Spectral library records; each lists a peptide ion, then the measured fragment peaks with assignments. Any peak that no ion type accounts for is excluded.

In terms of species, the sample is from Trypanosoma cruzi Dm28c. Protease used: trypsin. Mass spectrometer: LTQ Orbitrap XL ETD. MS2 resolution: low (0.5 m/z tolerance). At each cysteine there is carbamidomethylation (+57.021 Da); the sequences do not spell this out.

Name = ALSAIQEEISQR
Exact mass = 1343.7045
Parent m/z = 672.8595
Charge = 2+
# m/z | интенсивность | отнесение
889.40 | 999 | y7+
761.38 | 662 | y6+
390.19 | 639 | y3+
632.34 | 384 | y5+
890.42 | 323 | y7+ 13C
503.30 | 296 | y4+
580.93 | 269 | y10++
955.49 | 253 | b9+
1002.46 | 242 | y8+
762.32 | 208 | y6+ 13C
325.15 | 188 | b4-H2O+
456.30 | 188 | b5+
872.38 | 176 | y7-NH3+
343.17 | 165 | b4+
633.43 | 152 | y5+ 13C
637.27 | 139 | y11++
842.35 | 138 | b8+
956.47 | 133 | b9+ 13C
1160.56 | 127 | y10+
824.40 | 118 | b8-H2O+
1073.59 | 116 | y9+
428.28 | 116 | a5+
391.19 | 112 | y3+ 13C
937.48 | 111 | b9-H2O+
254.23 | 108 | b3-H2O+
1003.61 | 104 | y8+ 13C
713.44 | 97 | b7+
1056.48 | 94 | y9-NH3+
438.27 | 89 | b5-H2O+
584.33 | 84 | b6+
566.29 | 81 | b6-H2O+
303.25 | 80 | y2+
614.40 | 77 | y5-H2O+
843.36 | 73 | b8+ 13C
743.23 | 69 | y6-H2O+
504.36 | 69 | y4+ 13C
1042.55 | 68 | b10+
445.31 | 65 | y7++
END
Certainty: confident, 99%

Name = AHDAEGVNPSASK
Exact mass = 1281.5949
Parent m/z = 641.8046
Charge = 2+
# m/z | интенсивность | отнесение
1074.45 | 999 | y11+
606.38 | 830 | y12++
759.35 | 684 | y8+
1075.43 | 482 | y11+ 13C
959.42 | 474 | y10+
489.22 | 442 | y5+
888.38 | 438 | y9+
603.28 | 386 | y6+
760.39 | 342 | y8+ 13C
524.13 | 322 | b5+
794.28 | 313 | b8+
680.25 | 282 | b7+
209.06 | 261 | b2+
324.06 | 216 | b3+
702.34 | 177 | y7+
395.22 | 143 | b4+
581.18 | 143 | b6+
889.38 | 133 | y9+ 13C
604.37 | 133 | y6+ 13C
490.26 | 122 | y5+ 13C
306.06 | 116 | b3-H2O+
1049.47 | 84 | b11+
870.51 | 77 | y9-H2O+
585.23 | 69 | y6-H2O+
795.42 | 69 | b8+ 13C
525.12 | 68 | b5+ 13C
END
Certainty: confident, 99%

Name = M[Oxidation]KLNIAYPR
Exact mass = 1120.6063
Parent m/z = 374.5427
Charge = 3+
# m/z | интенсивность | отнесение
435.23 | 999 | y3+
344.24 | 639 | b6++
506.28 | 395 | y4+
272.11 | 317 | y2+
616.34 | 225 | b5+
503.28 | 196 | b4+
436.23 | 162 | y3+ 13C
308.74 | 134 | b5++
175.08 | 118 | y1+
617.32 | 85 | b5+ 13C
507.25 | 77 | y4+ 13C
END
Certainty: confident, 99%

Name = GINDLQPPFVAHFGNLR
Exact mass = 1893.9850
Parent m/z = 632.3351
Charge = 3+
# m/z | интенсивность | отнесение
575.57 | 999 | y15+++
863.16 | 445 | y15++
579.48 | 401 | y10++
692.04 | 259 | y12++
748.31 | 224 | y13++
743.44 | 215 | y6+
513.26 | 188 | b5+
814.46 | 180 | y7+
606.35 | 161 | y5+
496.29 | 133 | b5-NH3+
400.28 | 97 | b4+
607.33 | 81 | y5+ 13C
913.51 | 80 | y8+
641.41 | 71 | b6+
744.47 | 67 | y6+ 13C
END
Certainty: confident, 99%

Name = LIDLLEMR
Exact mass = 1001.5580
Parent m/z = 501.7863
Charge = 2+
# m/z | интенсивность | отнесение
776.40 | 999 | y6+
777.33 | 350 | y6+ 13C
548.24 | 310 | y4+
435.16 | 252 | y3+
199.10 | 225 | a2+
342.13 | 165 | b3+
455.23 | 162 | b4+
227.06 | 159 | b2+
661.28 | 126 | y5+
568.35 | 108 | b5+
427.26 | 80 | a4+
306.11 | 75 | y2+
549.24 | 67 | y4+ 13C
697.37 | 41 | b6+
456.30 | 40 | b4+ 13C
662.31 | 37 | y5+ 13C
436.18 | 36 | y3+ 13C
569.39 | 29 | b5+ 13C
889.50 | 29 | y7+
540.38 | 24 | a5+
698.37 | 16 | b6+ 13C
758.36 | 16 | y6-H2O+
828.45 | 14 | b7+
END
Certainty: confident, 99%